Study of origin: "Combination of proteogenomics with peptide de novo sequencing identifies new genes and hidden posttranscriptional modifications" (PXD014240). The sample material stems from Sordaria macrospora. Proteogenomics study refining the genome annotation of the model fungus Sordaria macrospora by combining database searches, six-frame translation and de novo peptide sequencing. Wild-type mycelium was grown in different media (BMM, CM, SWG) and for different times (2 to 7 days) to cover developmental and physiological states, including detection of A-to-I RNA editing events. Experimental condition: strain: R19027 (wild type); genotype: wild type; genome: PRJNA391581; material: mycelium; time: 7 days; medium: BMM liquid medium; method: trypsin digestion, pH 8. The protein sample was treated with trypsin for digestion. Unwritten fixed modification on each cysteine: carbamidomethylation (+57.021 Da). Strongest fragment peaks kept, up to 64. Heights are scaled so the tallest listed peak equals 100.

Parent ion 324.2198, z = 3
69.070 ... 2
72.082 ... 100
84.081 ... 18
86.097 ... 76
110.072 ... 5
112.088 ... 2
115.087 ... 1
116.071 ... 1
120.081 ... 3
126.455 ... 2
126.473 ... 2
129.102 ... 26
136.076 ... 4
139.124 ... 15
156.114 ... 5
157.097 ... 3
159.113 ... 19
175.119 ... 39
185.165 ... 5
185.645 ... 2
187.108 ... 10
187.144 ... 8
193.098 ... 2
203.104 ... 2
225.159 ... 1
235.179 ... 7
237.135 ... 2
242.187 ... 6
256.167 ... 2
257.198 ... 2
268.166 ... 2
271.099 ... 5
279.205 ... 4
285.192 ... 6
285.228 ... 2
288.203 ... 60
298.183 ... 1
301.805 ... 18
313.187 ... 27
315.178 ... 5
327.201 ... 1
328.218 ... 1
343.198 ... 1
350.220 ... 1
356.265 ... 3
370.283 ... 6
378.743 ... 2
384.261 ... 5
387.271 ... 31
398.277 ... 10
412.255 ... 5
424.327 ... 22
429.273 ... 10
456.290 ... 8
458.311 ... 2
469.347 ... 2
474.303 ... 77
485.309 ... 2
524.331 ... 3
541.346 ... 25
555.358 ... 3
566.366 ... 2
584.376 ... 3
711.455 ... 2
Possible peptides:
1. LKGVVSVIR, probability 98%
PTMs: none
Calculated mass: 969.6335 Da
Explained intensity: 71%
Backbone bonds with an ion: 6 of 8
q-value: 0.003
Residues whose order the peaks leave open: L1-K2, G3-V4
Labelled peaks:
72.082	V immonium
474.303	y4+
86.097	L/I immonium
288.203	y2+
175.119	y1+
387.271	y3+
129.102	internal GV-CO
159.113	internal VS-CO
84.081	K-NH3 immonium
398.277	b4+
187.108	internal VS
456.290	y4-H2O+
370.283	a4+
285.192	internal KGV
242.187	b2+
384.261	internal KGVV
584.376	b6+
157.097	internal GV
555.358	y5-H2O+
566.366	b6-H2O+
711.455	y7-H2O+
256.167	internal GVV
112.088	R-NH3 immonium
343.198	internal GVVS
225.159	b2-NH3+